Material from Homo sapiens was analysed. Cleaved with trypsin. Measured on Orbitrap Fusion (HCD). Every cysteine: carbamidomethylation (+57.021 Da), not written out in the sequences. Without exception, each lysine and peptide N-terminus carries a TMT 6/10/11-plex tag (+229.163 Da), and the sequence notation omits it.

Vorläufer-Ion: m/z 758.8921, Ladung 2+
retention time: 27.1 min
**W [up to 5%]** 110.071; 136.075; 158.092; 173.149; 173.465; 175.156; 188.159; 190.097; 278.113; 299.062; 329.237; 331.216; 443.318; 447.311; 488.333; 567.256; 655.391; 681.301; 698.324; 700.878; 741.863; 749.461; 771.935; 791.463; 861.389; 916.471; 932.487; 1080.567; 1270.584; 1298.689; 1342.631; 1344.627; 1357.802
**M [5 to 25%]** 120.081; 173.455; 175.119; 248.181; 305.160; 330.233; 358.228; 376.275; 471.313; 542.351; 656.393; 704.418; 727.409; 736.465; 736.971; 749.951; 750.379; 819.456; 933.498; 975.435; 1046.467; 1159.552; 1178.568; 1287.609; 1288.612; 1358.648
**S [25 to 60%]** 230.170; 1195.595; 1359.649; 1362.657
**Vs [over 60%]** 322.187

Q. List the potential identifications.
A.
  QLANYNFDFR | 99%

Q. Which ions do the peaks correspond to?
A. 175.119 y1 | 322.187 y2 | 698.324 y5 | 861.389 y6 | 975.435 y7 | 1046.467 y8 | 1159.552 y9 | 358.228 b1 | 471.313 b2 | 542.351 b3 | 656.393 b4 | 819.456 b5 | 933.498 b6 | 1080.567 b7 | 1195.595 b8 | 158.092 y1-17 | 305.160 y2-17 | 567.256 y4-17 | 681.301 y5-17 | 916.471 b6-17 | 1178.568 b8-17 | 330.233 a1 | 443.318 a2 | 791.463 a5 | 750.379 p-17^2 | 278.113 int(NY) | 120.081 imm(F) | 136.075 imm(Y) | 230.170 cleaved tag